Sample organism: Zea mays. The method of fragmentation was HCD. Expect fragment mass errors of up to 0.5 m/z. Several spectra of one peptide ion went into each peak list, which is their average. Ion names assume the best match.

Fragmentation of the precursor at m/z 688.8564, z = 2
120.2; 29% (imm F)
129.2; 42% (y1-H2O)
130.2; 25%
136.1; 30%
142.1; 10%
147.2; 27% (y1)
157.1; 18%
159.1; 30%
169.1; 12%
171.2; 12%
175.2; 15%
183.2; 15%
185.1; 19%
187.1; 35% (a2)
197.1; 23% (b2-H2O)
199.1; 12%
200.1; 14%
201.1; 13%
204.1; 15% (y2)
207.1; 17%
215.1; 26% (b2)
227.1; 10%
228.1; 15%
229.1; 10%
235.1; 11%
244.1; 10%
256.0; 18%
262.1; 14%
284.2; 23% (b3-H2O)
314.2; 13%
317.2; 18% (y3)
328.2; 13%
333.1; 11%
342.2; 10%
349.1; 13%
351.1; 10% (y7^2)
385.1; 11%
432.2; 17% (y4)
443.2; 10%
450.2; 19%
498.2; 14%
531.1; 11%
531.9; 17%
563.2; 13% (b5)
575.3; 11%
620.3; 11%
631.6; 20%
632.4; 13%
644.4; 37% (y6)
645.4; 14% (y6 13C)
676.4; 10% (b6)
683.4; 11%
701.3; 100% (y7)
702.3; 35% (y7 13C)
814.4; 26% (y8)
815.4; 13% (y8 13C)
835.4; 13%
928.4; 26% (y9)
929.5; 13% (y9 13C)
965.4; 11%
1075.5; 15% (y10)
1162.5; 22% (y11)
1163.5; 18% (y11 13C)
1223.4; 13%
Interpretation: LTSFNIGPDDLGK [almost certain]
PTMs: none
Backbone bonds with an ion: 10 of 12
Order not shown by the fragments: L1-T2, P8-D9